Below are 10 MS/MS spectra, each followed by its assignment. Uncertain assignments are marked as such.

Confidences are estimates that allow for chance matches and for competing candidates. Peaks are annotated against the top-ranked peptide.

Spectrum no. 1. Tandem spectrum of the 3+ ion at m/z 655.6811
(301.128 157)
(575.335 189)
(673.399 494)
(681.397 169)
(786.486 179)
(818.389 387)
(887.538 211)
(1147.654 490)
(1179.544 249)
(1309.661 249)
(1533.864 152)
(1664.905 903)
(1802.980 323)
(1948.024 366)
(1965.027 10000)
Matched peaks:
673.40	y6+
786.49	y7+
887.54	y8+
1147.65	y10+
681.40	y11++
1533.86	y13+
1664.91	y14+
301.13	b2+
818.39	b6+
1179.54	b9+
1965.03	precursor+
Leading candidate: YHMATK[+86.0368]PYTIVSSKPR
P(correct): 40%

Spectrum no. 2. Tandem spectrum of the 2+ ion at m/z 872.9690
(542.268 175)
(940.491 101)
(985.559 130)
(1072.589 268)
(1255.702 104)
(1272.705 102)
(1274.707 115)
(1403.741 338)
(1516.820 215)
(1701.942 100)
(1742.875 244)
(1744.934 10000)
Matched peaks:
985.56	y8+
1072.59	y9+
1272.71	y11+
1403.74	y12+
1516.82	y13+
1255.70	y11-NH3+
542.27	b5-H2O+
1744.93	precursor+
Leading candidate: IDLMSISGHK[+86.0368]LYGPK
P(correct): 35%

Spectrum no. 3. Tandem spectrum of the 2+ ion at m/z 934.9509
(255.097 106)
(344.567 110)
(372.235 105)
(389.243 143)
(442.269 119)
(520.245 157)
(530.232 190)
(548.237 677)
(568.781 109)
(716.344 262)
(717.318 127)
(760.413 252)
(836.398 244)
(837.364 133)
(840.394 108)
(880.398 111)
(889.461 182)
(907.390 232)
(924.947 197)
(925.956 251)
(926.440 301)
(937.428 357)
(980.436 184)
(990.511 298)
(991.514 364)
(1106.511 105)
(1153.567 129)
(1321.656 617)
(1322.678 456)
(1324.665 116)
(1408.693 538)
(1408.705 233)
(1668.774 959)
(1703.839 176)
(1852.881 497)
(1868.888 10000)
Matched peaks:
760.41	y5+
889.46	y6+
990.51	y7+
1153.57	y8+
1321.66	y10+
1408.69	y11+
1668.77	y13+
548.24	b5+
980.44	b9+
568.78	y8-NH3++
530.23	b5-H2O+
520.25	a5+
926.44	precursor-NH3++
1868.89	precursor+
991.51	y7+ M+1
Leading candidate: TVEMSPAYTEEELK[+86.0368]R
P(correct): 90%
Calculated mass: 1867.8873 Da; Source protein: Nucleobindin-1 (Nucb1, Q02819)

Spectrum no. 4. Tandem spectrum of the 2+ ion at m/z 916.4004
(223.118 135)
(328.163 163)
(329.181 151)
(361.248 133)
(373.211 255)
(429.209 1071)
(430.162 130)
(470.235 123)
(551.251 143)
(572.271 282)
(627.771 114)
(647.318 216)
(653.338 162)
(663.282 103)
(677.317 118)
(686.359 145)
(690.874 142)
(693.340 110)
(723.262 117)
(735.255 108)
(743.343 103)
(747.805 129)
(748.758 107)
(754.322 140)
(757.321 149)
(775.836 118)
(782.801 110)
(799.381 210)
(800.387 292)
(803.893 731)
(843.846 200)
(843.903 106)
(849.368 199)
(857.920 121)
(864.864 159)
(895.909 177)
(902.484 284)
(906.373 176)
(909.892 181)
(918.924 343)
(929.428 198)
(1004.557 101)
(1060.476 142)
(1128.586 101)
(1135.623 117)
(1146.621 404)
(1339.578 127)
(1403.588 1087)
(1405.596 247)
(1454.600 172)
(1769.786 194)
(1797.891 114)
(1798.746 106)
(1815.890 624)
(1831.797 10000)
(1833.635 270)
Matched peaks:
361.25	y2+
800.39	y5+
929.43	y6+
1060.48	y7+
1403.59	y10+
328.16	b3+
429.21	b4+
754.32	b7-H2O+
1831.80	precursor+
Leading candidate: NNVTPDMMEEM[+15.9949]YK[+86.0368]K
P(correct): 25%
Other candidates: NNVTPDMMEEM[+15.9949]YKK[+86.0368] [15%]
Same sequence; the site is what is uncertain.

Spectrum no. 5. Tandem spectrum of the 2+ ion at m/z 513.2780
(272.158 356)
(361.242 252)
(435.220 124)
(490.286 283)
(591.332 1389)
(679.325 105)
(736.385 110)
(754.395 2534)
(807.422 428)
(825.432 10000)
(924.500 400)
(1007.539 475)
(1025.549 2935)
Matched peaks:
361.24	y2+
490.29	y3+
591.33	y4+
754.40	y5+
825.43	y6+
924.50	y7+
272.16	b3+
435.22	b4+
736.39	y5-H2O+
807.42	y6-H2O+
1025.55	precursor+
Leading candidate: TVAYTEK[+86.0368]K
P(correct): 90%
Calculated mass: 1024.5441 Da; Source protein: Protein disulfide-isomerase A3 (Pdia3, P27773)

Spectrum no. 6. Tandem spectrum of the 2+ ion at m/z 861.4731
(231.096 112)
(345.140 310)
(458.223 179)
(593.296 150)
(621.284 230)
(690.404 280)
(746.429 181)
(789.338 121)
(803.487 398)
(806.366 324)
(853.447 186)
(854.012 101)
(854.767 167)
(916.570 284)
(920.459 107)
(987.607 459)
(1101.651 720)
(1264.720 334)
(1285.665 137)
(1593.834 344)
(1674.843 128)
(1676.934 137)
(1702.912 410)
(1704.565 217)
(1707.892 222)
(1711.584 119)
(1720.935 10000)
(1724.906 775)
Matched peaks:
690.40	y5+
803.49	y6+
916.57	y7+
987.61	y8+
1101.65	y9+
1264.72	y10+
746.43	y12++
231.10	b2+
345.14	b3+
458.22	b4+
621.28	b5+
806.37	b7+
789.34	b7-NH3+
593.30	a5+
Leading candidate: TENIYNAIIDK[+86.0368]TLK
P(correct): 85%
Calculated mass: 1720.9247 Da; Source protein: Long-chain fatty acid transport protein 2 (Slc27a2, O35488)

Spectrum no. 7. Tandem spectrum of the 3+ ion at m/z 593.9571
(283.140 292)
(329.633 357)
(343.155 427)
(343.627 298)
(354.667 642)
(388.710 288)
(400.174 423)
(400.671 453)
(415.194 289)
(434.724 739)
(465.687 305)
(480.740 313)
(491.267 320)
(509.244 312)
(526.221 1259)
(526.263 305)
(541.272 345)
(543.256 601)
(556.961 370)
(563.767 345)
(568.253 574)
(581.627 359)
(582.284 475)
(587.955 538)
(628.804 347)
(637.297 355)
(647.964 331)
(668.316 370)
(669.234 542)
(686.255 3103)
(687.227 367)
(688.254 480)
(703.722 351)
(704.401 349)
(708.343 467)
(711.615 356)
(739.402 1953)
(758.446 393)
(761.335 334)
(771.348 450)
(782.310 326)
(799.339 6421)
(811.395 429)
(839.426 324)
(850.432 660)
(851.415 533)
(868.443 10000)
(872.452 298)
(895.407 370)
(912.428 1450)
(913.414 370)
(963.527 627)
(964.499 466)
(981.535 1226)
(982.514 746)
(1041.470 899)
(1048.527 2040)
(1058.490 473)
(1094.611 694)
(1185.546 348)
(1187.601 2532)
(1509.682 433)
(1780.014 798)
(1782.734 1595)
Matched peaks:
739.40	y5+
868.44	y6+
434.72	y6++
981.54	y7+
491.27	y7++
1094.61	y8+
283.14	b3+
526.22	b6+
686.26	b7+
799.34	b8+
912.43	b9+
1041.47	b10+
850.43	y6-H2O+
851.42	y6-NH3+
963.53	y7-H2O+
964.50	y7-NH3+
669.23	b7-NH3+
782.31	b8-NH3+
895.41	b9-NH3+
771.35	a8+
587.96	precursor-H2O+++
Leading candidate: NPADGAC[+57.0215]LLEK[+86.0368]YSQK
P(correct): 40%

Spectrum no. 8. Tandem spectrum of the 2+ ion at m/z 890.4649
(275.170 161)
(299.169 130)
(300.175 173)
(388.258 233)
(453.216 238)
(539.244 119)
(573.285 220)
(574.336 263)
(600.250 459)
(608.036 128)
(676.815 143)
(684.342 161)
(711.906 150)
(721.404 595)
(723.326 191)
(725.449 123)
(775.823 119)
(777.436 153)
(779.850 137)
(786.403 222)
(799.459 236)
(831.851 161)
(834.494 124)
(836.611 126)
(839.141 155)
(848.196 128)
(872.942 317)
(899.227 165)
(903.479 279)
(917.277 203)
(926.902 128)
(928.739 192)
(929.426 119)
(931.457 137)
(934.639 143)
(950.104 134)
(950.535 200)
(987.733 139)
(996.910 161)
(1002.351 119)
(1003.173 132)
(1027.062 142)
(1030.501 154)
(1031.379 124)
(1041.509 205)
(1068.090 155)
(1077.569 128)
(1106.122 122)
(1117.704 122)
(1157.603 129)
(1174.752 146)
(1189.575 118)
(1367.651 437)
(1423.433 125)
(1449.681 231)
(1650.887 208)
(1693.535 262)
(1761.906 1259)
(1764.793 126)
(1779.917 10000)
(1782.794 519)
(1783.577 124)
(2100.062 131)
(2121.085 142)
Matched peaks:
275.17	y2+
388.26	y3+
574.34	y4+
721.40	y5+
834.49	y6+
1650.89	y12+
453.22	b4-H2O+
600.25	b5-H2O+
929.43	b7-NH3+
1041.51	b8-H2O+
1189.58	b9-NH3+
1779.92	precursor+
Leading candidate: EPIMM[+15.9949]K[+86.0368]NLFWIQK
P(correct): 40%

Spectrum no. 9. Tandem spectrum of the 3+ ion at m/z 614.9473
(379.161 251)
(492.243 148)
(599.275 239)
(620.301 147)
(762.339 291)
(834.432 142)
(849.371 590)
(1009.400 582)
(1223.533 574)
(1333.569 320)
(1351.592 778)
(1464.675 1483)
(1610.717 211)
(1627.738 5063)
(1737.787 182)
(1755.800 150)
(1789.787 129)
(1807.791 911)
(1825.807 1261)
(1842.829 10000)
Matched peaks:
599.28	y5+
762.34	y6+
849.37	y7+
1009.40	y8+
1223.53	y9+
1351.59	y10+
1464.68	y11+
1627.74	y12+
1755.80	y13+
379.16	b3+
492.24	b4+
620.30	b5+
834.43	b6+
1333.57	y10-H2O+
1610.72	y12-NH3+
1737.79	y13-H2O+
1842.83	precursor+
Leading candidate: SQYLQK[+86.0368]C[+57.0215]SYDEHAK
P(correct): 90%
Calculated mass: 1841.8254 Da; Source protein: Albumin (Alb, P07724)

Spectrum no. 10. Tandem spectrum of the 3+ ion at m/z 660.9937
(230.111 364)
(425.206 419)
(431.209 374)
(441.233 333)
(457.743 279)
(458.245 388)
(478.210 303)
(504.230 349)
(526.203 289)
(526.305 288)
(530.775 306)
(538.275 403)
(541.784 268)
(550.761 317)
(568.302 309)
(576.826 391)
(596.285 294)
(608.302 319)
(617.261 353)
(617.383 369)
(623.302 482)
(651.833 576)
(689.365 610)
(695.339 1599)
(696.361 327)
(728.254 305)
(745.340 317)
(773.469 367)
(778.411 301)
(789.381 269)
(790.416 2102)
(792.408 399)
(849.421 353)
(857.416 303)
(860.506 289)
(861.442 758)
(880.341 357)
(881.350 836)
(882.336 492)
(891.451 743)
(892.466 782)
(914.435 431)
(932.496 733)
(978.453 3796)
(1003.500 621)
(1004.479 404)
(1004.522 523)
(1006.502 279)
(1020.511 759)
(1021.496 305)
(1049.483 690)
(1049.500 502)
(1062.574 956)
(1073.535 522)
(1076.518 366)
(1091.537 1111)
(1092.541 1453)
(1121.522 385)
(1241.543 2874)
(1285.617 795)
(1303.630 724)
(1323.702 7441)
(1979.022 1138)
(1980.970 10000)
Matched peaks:
526.31	y4+
689.37	y5+
790.42	y6+
861.44	y7+
932.50	y8+
623.30	y16+++
695.34	b5+
849.42	b7+
425.21	b7++
978.45	b8+
1049.48	b9+
596.29	b11++
457.74	y8-H2O++
857.42	y15-NH3++
1021.50	a9+
1980.97	precursor+
Leading candidate: LHDK[+86.0368]DPGEAAATYEHIK
P(correct): 80%

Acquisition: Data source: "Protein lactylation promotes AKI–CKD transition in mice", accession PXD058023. Derived from Mus musculus. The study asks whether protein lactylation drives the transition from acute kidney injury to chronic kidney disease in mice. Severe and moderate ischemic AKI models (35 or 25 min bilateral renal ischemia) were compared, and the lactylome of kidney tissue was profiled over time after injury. Protein cleavage by trypsin. Spectra were acquired on timsTOF Pro. Where isotope peaks gave a fragment's charge, it was converted to its singly charged m/z.